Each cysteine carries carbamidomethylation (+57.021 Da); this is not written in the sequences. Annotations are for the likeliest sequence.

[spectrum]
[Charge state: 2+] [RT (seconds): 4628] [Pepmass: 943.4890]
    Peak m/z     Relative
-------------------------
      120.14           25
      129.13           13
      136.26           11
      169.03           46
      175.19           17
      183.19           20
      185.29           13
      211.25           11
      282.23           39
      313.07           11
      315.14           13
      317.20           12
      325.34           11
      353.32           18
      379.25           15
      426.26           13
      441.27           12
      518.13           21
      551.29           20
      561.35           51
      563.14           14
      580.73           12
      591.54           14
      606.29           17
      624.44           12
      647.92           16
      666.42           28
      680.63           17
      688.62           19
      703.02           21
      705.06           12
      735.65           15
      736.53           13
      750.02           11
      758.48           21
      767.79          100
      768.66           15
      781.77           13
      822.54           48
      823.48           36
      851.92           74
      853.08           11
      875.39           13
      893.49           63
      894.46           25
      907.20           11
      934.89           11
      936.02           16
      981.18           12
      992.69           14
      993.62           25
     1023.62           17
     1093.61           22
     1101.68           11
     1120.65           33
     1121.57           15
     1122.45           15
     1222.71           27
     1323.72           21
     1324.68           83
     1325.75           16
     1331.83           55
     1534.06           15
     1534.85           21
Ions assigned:
175.19	y1+
822.54	y8+
893.49	y9+
992.69	y10+
1093.61	y11+
1323.72	y13+
767.79	y15++
851.92	y17++
185.29	b2+
282.23	b3+
353.32	b4+
993.62	b10+
325.34	a4+
1222.71	b13+ or y12+
Interpretation: ALPAPITETVASATEGAMR
Posterior probability: 99%
Modifications: none; Calculated monoisotopic mass: 1884.9615 Da; Precursor mass error: +1.0 ppm; Matched intensity: 33%; Bonds covered: 9 of 18; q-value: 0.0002

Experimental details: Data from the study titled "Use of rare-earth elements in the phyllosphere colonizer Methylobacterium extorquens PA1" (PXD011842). Organism of origin: Methylorubrum extorquens PA1. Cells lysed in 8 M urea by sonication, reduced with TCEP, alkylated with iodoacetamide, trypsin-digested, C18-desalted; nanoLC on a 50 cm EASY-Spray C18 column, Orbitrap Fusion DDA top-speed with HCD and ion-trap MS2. Experimental condition: strain: PA1; material: bacterial cells. Proteins were digested with trypsin. Setup: Orbitrap Fusion, HCD. The fragment scans are low resolution (about ±0.5 m/z).